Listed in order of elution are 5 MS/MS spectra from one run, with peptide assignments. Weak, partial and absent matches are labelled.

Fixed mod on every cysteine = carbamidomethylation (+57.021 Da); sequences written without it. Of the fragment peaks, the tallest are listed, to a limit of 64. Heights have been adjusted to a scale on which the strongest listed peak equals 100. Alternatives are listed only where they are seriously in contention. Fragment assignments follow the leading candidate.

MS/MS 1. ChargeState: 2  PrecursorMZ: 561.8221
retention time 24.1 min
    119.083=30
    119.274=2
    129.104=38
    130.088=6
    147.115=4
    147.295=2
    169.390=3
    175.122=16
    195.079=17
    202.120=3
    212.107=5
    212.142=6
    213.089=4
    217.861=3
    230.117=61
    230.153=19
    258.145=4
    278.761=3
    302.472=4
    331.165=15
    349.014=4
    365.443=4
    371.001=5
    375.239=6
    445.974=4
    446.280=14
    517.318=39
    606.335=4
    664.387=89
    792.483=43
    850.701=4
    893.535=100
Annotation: y1 (175.122), a2 (202.120), b2-H2O (212.107), int TK-H2O (212.142), b2-NH3 (213.089), b2 (230.117), int TK (230.153), b3 (331.165), y3 (375.239), y4 (446.280), y5 (517.318), b5 (606.335), y6 (664.387), y7 (792.483), y8 (893.535)
Top hit: TQTKFAATVR
Confidence: 0.99

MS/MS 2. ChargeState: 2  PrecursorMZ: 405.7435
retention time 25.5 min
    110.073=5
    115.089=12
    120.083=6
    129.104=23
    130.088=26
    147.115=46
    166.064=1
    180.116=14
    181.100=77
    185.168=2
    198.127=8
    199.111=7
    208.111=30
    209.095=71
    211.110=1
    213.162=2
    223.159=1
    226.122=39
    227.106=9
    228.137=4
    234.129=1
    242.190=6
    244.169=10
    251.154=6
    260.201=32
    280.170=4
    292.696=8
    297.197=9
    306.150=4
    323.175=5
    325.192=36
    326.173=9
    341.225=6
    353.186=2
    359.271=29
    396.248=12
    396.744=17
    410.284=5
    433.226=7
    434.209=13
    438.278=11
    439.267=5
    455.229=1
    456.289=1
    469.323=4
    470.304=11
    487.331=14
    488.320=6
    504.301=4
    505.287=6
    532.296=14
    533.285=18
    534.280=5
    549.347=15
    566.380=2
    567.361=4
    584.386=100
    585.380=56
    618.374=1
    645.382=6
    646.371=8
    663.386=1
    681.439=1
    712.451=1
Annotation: y1-H2O (129.104), y1-NH3 (130.088), y1 (147.115), int VL-CO (185.168), int PQ-CO (198.127), a2 (199.111), b2-H2O (209.095), int VL (213.162), int PQ (226.122), b2 (227.106), int QV (228.137), y2-H2O (242.190), y4++ (244.169), y2 (260.201), y5++ (292.696), b3-H2O (306.150), int PPQ (323.175), int PQV (325.192), y6++ (341.225), y3 (359.271), prec-H2O++ (396.744), b4-H2O (434.209), int PQVL (438.278), y4-H2O (469.323), y4-NH3 (470.304), y4 (487.331), b5-H2O (533.285), y5-NH3 (567.361), y5 (584.386), b6-H2O (646.371), y6 (681.439)
Top hit: Q(+0.98)PPQVLK
Confidence: 0.80
Other candidates: QPPQVLK with an M+1 precursor (confidence 0.20)
The 1 Da shift has two readings: isotope or deamidation.

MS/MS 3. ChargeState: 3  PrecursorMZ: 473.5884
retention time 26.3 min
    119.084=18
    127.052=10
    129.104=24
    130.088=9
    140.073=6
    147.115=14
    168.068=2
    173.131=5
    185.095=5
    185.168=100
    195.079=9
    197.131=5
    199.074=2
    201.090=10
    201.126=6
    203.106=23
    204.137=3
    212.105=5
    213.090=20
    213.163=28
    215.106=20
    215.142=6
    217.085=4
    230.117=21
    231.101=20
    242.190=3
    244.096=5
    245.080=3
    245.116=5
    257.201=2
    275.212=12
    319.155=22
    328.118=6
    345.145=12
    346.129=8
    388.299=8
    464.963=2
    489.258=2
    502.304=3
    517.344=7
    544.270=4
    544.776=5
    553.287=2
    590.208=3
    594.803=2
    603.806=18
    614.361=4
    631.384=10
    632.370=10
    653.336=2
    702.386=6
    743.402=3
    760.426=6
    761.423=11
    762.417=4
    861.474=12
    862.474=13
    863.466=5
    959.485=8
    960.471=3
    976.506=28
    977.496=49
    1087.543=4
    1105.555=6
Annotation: y1-H2O (129.104), y1-NH3 (130.088), y1 (147.115), int VT-CO (173.131), a2 (185.168), int DT-H2O (199.074), int VT (201.126), int TE-CO (203.106), int TQ-H2O (212.105), int TE-H2O (213.090), b2 (213.163), int DT (217.085), int TQ (230.117), int TE (231.101), int LK (242.190), int QD (244.096), int EN(+0.98) (245.080), y2-H2O (257.201), y2 (275.212), int DTE-H2O (328.118), int TQD (345.145), int DTE (346.129), y3 (388.299), y4 (517.344), y9-H2O++ (544.270), y9-H2O++ M+1 (544.776), y9++ (553.287), y10-H2O++ (594.803), y10++ (603.806), y5-H2O (614.361), y5 (632.370), y11++ (653.336), y6-H2O (743.402), y6 (761.423), y7 (862.474), y8-H2O (959.485), y8-NH3 (960.471), y8 (977.496), y9-H2O (1087.543), y9 (1105.555)
Top hit: LVTQDTEN(+0.98)ELKK
Confidence: 0.90
Other candidates: LVTQ(+0.98)DTENELKK (confidence 0.10)
The fragments leave the site open.

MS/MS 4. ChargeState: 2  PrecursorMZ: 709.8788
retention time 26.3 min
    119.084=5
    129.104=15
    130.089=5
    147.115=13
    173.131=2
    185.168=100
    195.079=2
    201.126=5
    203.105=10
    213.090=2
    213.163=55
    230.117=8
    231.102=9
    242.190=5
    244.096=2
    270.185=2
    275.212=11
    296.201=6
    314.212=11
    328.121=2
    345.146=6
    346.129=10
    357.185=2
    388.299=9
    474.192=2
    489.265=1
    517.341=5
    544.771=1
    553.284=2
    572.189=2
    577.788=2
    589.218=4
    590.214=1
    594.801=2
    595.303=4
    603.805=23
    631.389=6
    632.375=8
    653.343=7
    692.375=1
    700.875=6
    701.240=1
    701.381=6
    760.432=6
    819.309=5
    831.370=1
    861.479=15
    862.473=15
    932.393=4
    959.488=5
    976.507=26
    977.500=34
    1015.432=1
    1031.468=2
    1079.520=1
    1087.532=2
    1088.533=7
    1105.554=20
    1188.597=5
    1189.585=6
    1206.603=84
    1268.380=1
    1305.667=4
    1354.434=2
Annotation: y1-H2O (129.104), y1-NH3 (130.089), y1 (147.115), int VT-CO (173.131), a2 (185.168), int VT (201.126), int TQ(+0.98)-CO (203.105), int TQ(+0.98)-H2O (213.090), b2 (213.163), int TQ(+0.98) (231.102), int LK (242.190), int EN (244.096), y2 (275.212), b3-H2O (296.201), b3 (314.212), int TQ(+0.98)D-H2O (328.121), int TEN (345.146), int TQ(+0.98)D (346.129), int NEL (357.185), y3 (388.299), int TENE (474.192), y4 (517.341), y9-NH3++ (544.771), y9++ (553.284), y10-H2O++ (594.801), y10++ (603.805), y5 (631.389), y11++ (653.343), prec-H2O++ (700.875), prec-H2O++ M+1 (701.381), y6 (760.432), y7 (861.479), y8-NH3 (959.488), y8 (976.507), b9 (1031.468), y9-NH3 (1088.533), y9 (1105.554), y10-H2O (1188.597), y10-NH3 (1189.585), y10 (1206.603), y11 (1305.667)
Top hit: LVTQ(+0.98)DTENELKK
Confidence: 0.90
Other candidates: LVTQDTEN(+0.98)ELKK (confidence 0.05)
The fragments leave the site open.

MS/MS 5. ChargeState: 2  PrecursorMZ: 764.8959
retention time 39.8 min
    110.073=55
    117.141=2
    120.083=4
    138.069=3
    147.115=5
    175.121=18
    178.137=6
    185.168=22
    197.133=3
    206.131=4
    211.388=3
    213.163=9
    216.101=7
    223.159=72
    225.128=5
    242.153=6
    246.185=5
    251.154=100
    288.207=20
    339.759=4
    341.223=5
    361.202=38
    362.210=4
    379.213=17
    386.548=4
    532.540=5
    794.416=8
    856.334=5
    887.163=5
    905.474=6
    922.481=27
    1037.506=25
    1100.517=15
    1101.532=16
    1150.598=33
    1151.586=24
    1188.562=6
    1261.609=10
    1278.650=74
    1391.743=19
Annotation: imm H (110.073), imm F (120.083), y1 (175.121), a2 (223.159), int LQ (242.153), b2 (251.154), y2 (288.207), b3-H2O (361.202), b3 (379.213), y6 (794.416), y7 (922.481), y8 (1037.506), y9 (1150.598), y10 (1278.650), y11 (1391.743)
Top hit: HLQIN(+0.98)QTFEELR
Confidence: 0.95

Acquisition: The sample derives from Homo sapiens. Digested with trypsin. Method used for fragmentation: HCD.